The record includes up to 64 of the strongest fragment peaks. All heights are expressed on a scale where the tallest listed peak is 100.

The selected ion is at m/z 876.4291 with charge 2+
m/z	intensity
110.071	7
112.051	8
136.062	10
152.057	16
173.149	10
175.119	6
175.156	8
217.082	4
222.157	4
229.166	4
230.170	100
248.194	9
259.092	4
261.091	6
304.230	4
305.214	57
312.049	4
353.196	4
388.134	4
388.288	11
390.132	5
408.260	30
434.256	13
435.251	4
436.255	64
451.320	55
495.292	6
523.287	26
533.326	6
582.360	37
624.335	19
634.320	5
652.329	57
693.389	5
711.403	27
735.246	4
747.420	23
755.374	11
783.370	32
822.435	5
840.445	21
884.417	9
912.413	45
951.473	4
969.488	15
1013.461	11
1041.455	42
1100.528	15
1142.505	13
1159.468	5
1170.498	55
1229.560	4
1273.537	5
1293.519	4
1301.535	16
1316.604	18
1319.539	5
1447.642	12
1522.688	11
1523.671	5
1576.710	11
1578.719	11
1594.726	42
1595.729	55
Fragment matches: 217.082 [SE internal], 259.092 [EE internal], 261.091 [EM internal], 305.214 [cleaved tag], 388.134 [EEE internal], 390.132 [EME internal], 408.260 [a(1)], 436.255 [b(1)], 451.320 [y(1)], 495.292 [a(2)], 523.287 [b(2)], 582.360 [y(2)], 624.335 [a(3)], 634.320 [b(3)-H2O], 652.329 [b(3)], 693.389 [y(3)-H2O], 711.403 [y(3)], 755.374 [a(4)], 783.370 [b(4)], 822.435 [y(4)-H2O], 840.445 [y(4)], 884.417 [a(5)], 912.413 [b(5)], 951.473 [y(5)-H2O], 969.488 [y(5)], 1013.461 [a(6)], 1041.455 [b(6)], 1100.528 [y(6)], 1142.505 [a(7)], 1170.498 [b(7)], 1229.560 [y(7)], 1273.537 [a(8)], 1301.535 [b(8)], 1316.604 [y(8)]
Best candidate: (tmtpro)-MSEMEEEMK(tmtpro) 0.99
Modified residues: a TMTpro tag on the N-terminus and a TMTpro tag on K9
Theoretical neutral mass: 1750.8437 Da
Mass error: -0.0 ppm
Share of listed intensity explained: 64%
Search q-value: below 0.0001
Protein match: Protein phosphatase 1 regulatory subunit 12B (PPP1R12B, O60237)
Protein's organism: Homo sapiens
Residues the ladder does not order: none

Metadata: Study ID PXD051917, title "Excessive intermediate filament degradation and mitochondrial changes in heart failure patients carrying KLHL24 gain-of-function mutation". Taxon: Homo sapiens. Protein cleavage by trypsin. Fragmentation was carried out by HCD, with Orbitrap Exploris 480 as the instrument.